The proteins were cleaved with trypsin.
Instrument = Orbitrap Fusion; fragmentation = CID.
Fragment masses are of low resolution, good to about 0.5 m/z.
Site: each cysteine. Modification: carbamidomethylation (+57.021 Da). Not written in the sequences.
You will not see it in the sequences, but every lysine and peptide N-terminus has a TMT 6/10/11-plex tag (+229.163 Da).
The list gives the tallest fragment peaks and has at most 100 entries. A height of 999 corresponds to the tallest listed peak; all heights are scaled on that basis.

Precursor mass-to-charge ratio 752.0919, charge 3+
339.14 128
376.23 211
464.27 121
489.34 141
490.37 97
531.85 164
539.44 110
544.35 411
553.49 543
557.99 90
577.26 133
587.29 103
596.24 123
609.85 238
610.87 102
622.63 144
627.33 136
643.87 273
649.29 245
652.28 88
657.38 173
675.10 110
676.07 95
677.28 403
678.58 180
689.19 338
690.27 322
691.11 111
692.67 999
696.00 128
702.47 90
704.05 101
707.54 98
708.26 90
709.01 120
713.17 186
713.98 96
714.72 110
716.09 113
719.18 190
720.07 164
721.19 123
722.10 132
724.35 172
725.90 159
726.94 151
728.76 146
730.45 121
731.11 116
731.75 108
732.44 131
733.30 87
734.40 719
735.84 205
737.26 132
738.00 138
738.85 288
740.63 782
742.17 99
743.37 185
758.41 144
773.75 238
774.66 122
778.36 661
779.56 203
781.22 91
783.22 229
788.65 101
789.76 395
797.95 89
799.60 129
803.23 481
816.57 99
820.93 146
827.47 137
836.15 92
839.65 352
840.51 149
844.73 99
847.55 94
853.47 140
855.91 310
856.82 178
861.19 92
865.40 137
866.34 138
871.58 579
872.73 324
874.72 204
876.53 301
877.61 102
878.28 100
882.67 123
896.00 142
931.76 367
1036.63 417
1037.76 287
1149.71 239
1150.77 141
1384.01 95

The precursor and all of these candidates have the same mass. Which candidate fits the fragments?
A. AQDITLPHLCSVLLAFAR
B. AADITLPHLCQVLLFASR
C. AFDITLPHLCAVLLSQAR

A - AQDITLPHLCSVLLAFAR.

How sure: 99%
Ions assigned:
y3-NH3	376.23
y4	464.27
b3	544.35
b8++	553.49
y5	577.26
y11++	643.87
b4	657.38
y12++	692.67
a5	730.45
b5	758.41
b12++	783.22
y7	789.76
y14++	799.60
b13++	839.65
y15++	855.91
b6	871.58
b6 13C	872.73
y8	876.53
y8 13C	877.61
b14++	896.00
b15++	931.76
y9	1036.63
y9 13C	1037.76
y10	1149.71
y10 13C	1150.77